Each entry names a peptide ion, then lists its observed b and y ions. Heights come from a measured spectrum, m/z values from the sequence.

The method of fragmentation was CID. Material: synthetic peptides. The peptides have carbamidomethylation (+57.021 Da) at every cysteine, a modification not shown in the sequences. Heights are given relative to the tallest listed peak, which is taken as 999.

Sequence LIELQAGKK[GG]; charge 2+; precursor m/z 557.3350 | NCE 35
227.175	400	b2
261.156	340	y1
356.218	549	b3
379.730	20	y6^2
389.251	90	y2
427.261	50	b8^2
444.251	190	y7^2
446.272	839	y3
469.302	340	b4
500.793	819	y8^2
517.309	999	y4
597.361	290	b5
645.368	609	y5
668.398	370	b6
725.419	80	b7
758.452	639	y6
853.514	310	b8
887.495	949	y7
1000.579	20	y8

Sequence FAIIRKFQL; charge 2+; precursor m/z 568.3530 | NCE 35
219.113	380	b2
260.160	70	y2
332.197	210	b3
346.216	10	y5^2
402.758	230	y6^2
407.229	170	y3
438.776	120	b7^2
445.281	40	b4
459.300	999	y7^2
494.819	529	y8^2
502.806	370	b8^2
535.324	140	y4
601.382	190	b5
691.425	340	y5
729.477	490	b6
804.509	509	y6
876.545	450	b7
917.593	340	y7
988.630	50	y8
1004.604	30	b8

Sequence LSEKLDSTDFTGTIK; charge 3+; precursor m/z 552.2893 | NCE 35
181.126	26	y3^2
201.123	52	b2
229.634	52	b4^2
260.197	78	y2
286.176	65	b5^2
330.166	52	b3
333.695	234	y6^2
343.690	234	b6^2
361.245	78	y3
387.206	156	b7^2
391.208	169	y7^2
418.266	402	y4
437.729	285	b8^2
441.732	882	y8^2
458.261	130	b4
485.248	999	y9^2
495.243	960	b9^2
519.314	701	y5
542.761	636	y10^2
568.777	389	b10^2
571.345	259	b5
599.304	337	y11^2
619.301	415	b11^2
647.812	117	b12^2
666.382	921	y6
686.372	311	b6
698.336	298	b13^2
727.872	376	y13^2
771.388	415	y14^2
773.404	169	b7
781.409	636	y7
874.452	104	b8
882.457	298	y8
969.489	246	y9
989.479	91	b9
1084.516	13	y10
1136.547	39	b10